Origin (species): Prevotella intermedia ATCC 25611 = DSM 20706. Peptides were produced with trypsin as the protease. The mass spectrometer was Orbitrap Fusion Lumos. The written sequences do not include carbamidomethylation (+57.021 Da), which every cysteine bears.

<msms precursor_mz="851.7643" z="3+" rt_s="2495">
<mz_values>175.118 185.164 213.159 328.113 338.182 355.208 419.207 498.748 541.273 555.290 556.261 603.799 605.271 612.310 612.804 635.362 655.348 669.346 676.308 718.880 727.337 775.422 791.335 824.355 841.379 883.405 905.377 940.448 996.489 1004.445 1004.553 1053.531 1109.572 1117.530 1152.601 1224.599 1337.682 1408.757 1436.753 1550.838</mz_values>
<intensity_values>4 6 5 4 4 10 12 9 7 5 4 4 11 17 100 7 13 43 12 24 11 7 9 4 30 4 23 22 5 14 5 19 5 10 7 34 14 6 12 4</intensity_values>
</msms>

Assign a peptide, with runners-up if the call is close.
IDLHRPYVDDIVLVNDAGEPM[Oxidation]R [0.99]

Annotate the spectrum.
y_1 = 175.118; internal IV-CO = 185.164; internal IV = 213.159; y_3-CH4SO = 355.208; y_3 = 419.207; y_5-CH4SO = 541.273; b_9^2 = 555.290; b_10-H2O^2 = 603.799; y_5 = 605.271; y_6-CH4SO = 612.310; b_10^2 = 612.804; b_5 = 635.362; b_11^2 = 669.346; y_6 = 676.308; b_12^2 = 718.880; y_7-CH4SO = 727.337; b_13^2 = 775.422; y_7 = 791.335; y_8-CH4SO = 841.379; y_8 = 905.377; y_9-CH4SO = 940.448; y_9 = 1004.445; y_10-CH4SO = 1053.531; b_9 = 1109.572; y_10 = 1117.530; y_11-CH4SO = 1152.601; b_10 = 1224.599; b_11 = 1337.682; a_12 = 1408.757; b_12 = 1436.753

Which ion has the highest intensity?
That's b_10^2 at m/z 612.804, in other words the first 10 residues (IDLHRPYVDD), charge 2+.

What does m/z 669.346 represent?
m/z 669.346 is identified as b_11^2, representing the first 11 residues (IDLHRPYVDDI), charge 2+.